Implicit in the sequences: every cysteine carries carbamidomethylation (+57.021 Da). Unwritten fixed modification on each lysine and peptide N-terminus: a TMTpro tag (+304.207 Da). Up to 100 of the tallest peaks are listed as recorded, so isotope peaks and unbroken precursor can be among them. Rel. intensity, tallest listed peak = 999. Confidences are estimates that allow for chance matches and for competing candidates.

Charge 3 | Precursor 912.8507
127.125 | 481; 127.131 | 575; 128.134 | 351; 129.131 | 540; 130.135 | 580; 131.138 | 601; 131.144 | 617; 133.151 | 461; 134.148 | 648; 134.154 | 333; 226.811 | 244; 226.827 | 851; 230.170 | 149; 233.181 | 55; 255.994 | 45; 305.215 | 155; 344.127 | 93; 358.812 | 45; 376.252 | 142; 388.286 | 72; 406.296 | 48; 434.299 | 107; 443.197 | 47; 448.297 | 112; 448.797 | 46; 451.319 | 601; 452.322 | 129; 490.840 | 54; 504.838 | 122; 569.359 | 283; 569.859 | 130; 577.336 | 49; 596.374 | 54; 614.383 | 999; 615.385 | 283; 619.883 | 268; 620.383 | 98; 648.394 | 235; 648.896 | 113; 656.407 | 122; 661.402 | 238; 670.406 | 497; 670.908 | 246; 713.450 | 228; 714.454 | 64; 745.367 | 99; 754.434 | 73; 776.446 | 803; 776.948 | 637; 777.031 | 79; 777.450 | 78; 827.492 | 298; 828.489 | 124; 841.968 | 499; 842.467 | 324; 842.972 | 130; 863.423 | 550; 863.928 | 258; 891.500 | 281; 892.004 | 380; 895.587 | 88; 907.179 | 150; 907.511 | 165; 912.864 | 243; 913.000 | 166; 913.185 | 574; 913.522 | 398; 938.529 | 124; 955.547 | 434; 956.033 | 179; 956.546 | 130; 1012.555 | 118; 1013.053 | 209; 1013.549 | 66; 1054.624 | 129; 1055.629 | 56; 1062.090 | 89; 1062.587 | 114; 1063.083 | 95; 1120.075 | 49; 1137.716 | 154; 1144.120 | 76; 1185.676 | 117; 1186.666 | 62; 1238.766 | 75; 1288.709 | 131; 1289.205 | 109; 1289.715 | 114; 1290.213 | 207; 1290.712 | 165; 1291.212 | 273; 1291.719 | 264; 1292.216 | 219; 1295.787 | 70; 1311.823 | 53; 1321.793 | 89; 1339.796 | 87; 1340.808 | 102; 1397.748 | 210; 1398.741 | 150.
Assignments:
m/z 451.319: y1 +K
m/z 614.383: y2 +Y
m/z 713.450: y3 +V
m/z 827.492: y4 +N
m/z 955.547: y5 +Q
m/z 1054.624: y6 +V
m/z 1185.676: y7 +M
m/z 1397.748: y9 +PD
m/z 376.252: b1 +A
m/z 895.587: b3 +SK
m/z 448.297: b3²⁺
m/z 504.838: b4²⁺ +I
m/z 1137.716: b5 +E
m/z 569.359: b5²⁺
m/z 1238.766: b6 +T
m/z 619.883: b6²⁺
m/z 1339.796: b7 +T
m/z 670.406: b7²⁺
m/z 776.446: b9²⁺ +PD
m/z 841.968: b10²⁺ +M
m/z 891.500: b11²⁺ +V
m/z 1012.555: b13²⁺ +QN
m/z 1062.090: b14²⁺ +V
m/z 434.299: y1-NH3
m/z 596.374: y2-H2O
m/z 938.529: y5-NH3
m/z 1321.793: b7-H2O
m/z 661.402: b7-H2O²⁺
m/z 907.179: p-NH3³⁺
m/z 344.127: int(PDM)
m/z 443.197: int(PDMV)
m/z 305.215: whole tag
m/z 127.125: reporter ion
m/z 127.131: reporter ion
m/z 128.134: reporter ion
m/z 129.131: reporter ion
m/z 130.135: reporter ion
m/z 131.138: reporter ion
m/z 131.144: reporter ion
m/z 133.151: reporter ion
m/z 134.148: reporter ion
m/z 134.154: reporter ion
m/z 448.797: b3²⁺+i
m/z 452.322: y1+i
m/z 569.859: b5²⁺+i
m/z 615.385: y2+i
m/z 620.383: b6²⁺+i
m/z 670.908: b7²⁺+i
m/z 714.454: y3+i
m/z 776.948: b9²⁺+i
m/z 777.450: b9²⁺+2i
m/z 828.489: y4+i
m/z 842.467: b10²⁺+i
m/z 842.972: b10²⁺+2i
m/z 892.004: b11²⁺+i
m/z 907.511: p-NH3³⁺+i
m/z 956.546: y5+i
m/z 1013.053: b13²⁺+i
m/z 1013.549: b13²⁺+2i
m/z 1055.629: y6+i
m/z 1062.587: b14²⁺+i
m/z 1063.083: b14²⁺+2i
m/z 1340.808: b7+i
m/z 1398.741: y9+i
First choice: ASKIETTPDMVQNVYK, probability 99%
PTMs: only the fixed ones; Formula: C103[13C]21H205N23[15N]6O36S; Theoretical neutral mass: 2735.5349 Da; Matched intensity: 72%; Cleavages seen: 13 of 15; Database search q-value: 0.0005; Species: Bdellovibrio bacteriovorus; Neutral mass: 2735.530 Da; Order not shown by the fragments: S2-K3, P8-D9

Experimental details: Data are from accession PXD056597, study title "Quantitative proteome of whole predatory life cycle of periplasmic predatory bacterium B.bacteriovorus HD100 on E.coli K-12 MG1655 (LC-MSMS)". Source organism: Bdellovibrio bacteriovorus HD100. Conditions of this sample: strain: HD100 and K-12 MG1655; material: cell pellet; genotype: wild type; medium: Ca/HEPES buffer. Proteolysis was carried out with trypsin. For these measurements the instrument was Orbitrap Fusion Lumos.